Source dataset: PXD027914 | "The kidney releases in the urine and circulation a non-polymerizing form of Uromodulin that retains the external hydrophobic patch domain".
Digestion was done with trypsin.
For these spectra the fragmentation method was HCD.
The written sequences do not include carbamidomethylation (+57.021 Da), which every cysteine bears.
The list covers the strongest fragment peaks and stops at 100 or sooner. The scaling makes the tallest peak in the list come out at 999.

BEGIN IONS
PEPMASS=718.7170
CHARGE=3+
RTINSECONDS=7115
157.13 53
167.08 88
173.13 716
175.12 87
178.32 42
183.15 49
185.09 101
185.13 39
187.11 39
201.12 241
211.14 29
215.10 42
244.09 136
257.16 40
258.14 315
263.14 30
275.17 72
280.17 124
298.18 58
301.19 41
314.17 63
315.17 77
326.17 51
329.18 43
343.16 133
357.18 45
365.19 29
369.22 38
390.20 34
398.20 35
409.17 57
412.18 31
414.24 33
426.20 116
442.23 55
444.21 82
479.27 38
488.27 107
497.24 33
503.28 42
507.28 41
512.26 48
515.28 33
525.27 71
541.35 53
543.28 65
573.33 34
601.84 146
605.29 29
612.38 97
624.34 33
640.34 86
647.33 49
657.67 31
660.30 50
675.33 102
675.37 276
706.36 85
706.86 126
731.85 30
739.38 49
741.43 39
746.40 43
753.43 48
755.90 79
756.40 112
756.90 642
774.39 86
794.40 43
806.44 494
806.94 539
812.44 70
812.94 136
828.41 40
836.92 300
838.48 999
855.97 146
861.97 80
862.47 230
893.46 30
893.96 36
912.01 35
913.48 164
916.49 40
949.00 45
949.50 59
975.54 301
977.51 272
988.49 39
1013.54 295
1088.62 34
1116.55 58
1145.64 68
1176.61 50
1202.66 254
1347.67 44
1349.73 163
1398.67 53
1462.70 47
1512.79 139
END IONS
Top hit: SLGADVVYFGGLHPEAGPLVR
Confidence: uncertain, 50%
Not ruled out: SIGADVVYFGGLHPEAGPLVR - uncertain, 50%
These differ only by I and L, which have the same mass.
Measured neutral mass: 2153.129 Da
Peak labels (first sequence): 173.13 a2 | 175.12 y1 | 183.15 PL-CO internal | 187.11 DV-CO internal | 201.12 b2 | 211.14 PL internal | 215.10 DV internal | 244.09 GAD internal | 257.16 y2-NH3 | 258.14 b3 | 263.14 VY internal | 301.19 a4 | 314.17 DVV internal | 329.18 b4 | 343.16 GADV internal | 357.18 LGAD internal | 365.19 GGLH internal | 426.20 b5-H2O | 444.21 b5 | 479.27 y9-H2O++ | 488.27 y9++ | 515.28 a6 | 525.27 b6-H2O | 541.35 y5 | 543.28 b6 | 573.33 y11++ | 601.84 y12++ | 612.38 y6 | 624.34 b7-H2O | 675.37 y13++ | 741.43 y7 | 756.90 y14++ | 806.44 y15++ | 806.94 y15++ isotope | 838.48 y8 | 855.97 y16++ | 913.48 y17++ | 949.00 y18++ | 949.50 y18++ isotope | 975.54 y9 | 977.51 y19++ | 1088.62 y10 | 1145.64 y11 | 1202.66 y12 | 1349.73 y13 | 1512.79 y14